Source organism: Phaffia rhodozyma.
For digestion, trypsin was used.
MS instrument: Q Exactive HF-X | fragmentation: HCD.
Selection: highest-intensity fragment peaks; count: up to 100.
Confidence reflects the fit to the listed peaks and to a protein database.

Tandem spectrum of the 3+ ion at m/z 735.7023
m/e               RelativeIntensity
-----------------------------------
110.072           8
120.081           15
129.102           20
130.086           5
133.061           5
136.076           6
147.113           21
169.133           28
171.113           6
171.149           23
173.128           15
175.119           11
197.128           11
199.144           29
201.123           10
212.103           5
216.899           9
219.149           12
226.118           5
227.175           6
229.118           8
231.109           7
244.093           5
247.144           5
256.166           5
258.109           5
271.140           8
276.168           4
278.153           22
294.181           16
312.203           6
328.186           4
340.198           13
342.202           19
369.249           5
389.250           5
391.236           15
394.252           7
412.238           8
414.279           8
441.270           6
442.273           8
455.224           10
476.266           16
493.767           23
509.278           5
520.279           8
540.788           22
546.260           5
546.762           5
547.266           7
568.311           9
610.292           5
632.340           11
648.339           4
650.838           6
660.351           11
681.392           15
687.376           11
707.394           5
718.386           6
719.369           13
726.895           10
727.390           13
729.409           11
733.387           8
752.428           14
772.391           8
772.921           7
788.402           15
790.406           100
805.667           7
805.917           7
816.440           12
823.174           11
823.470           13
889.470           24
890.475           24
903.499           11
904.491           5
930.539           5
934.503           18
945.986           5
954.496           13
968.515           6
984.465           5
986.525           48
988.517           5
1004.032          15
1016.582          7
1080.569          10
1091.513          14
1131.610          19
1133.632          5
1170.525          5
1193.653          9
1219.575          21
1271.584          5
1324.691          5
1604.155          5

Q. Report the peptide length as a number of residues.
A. It has 19 residues.

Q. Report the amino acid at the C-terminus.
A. Arginine, i.e. R.

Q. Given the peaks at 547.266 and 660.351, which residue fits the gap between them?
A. A gap of 113.085 fits leucine or isoleucine (L/I), residue mass 113.084.

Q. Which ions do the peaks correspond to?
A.
| m/z | ion |
|---|---|
| 175.119 | y(1) |
| 276.168 | y(2) |
| 389.250 | y(3) |
| 632.340 | y(5) |
| 733.387 | y(6) |
| 790.406 | y(7) |
| 986.525 | y(9) |
| 493.767 | y(9)^2 |
| 247.144 | b(2) |
| 547.266 | b(4) |
| 660.351 | b(5) |
| 788.402 | b(6) |
| 1091.513 | b(9) |
| 546.260 | b(9)^2 |
| 1219.575 | b(10) |
| 610.292 | b(10)^2 |
| 772.391 | y(7)-H2O |
| 968.515 | y(9)-H2O |
| 219.149 | a(2) |
| 110.072 | immonium H |
| 120.081 | immonium F |
| 136.076 | immonium Y |
| 546.762 | b(9)^2 iso1 |

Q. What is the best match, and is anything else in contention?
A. VFYHLQTSDQPVGTNELTR
Assignment confidence: very high, 99%

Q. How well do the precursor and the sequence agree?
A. The calculated value is m/z 735.7027, and the resulting error is -0.5 ppm.

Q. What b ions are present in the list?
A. b2, b4, b5, b6, b9 and b10.